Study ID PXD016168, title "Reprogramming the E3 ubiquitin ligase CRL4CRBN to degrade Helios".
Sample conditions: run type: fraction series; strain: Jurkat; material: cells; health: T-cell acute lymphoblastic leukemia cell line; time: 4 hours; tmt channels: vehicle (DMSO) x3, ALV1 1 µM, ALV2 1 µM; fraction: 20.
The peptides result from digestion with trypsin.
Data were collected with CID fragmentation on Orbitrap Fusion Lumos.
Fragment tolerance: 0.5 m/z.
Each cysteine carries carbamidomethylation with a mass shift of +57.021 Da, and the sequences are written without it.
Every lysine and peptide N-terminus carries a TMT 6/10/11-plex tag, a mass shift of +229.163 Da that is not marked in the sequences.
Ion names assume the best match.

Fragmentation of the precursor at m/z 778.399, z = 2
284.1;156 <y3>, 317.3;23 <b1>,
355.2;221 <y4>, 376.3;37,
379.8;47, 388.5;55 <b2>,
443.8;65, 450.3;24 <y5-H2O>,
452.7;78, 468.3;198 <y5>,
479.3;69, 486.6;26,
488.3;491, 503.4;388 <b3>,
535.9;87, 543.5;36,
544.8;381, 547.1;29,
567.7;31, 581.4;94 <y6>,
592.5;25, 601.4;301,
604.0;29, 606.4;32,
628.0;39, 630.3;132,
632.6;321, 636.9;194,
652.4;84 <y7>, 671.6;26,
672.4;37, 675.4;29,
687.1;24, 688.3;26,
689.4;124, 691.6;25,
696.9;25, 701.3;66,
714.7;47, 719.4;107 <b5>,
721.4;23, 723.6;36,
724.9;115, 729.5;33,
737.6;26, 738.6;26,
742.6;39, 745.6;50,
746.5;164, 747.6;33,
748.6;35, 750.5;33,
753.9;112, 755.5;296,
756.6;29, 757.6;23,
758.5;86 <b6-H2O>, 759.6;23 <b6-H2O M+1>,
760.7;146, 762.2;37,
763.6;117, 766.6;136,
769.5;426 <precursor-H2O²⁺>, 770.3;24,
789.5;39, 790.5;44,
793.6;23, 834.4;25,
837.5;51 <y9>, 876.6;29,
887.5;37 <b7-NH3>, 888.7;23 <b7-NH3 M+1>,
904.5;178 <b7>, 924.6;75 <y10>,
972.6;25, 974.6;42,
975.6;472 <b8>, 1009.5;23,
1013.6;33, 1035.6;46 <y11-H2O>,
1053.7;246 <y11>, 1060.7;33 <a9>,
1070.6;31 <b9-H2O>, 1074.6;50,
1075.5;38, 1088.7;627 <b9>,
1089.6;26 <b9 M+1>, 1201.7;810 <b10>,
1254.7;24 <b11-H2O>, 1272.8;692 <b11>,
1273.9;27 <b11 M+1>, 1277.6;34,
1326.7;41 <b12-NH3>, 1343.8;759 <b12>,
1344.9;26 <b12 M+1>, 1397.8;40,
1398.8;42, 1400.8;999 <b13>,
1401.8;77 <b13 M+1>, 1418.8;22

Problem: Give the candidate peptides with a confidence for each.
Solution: SADESGQALLAAGH [almost certain, 99%]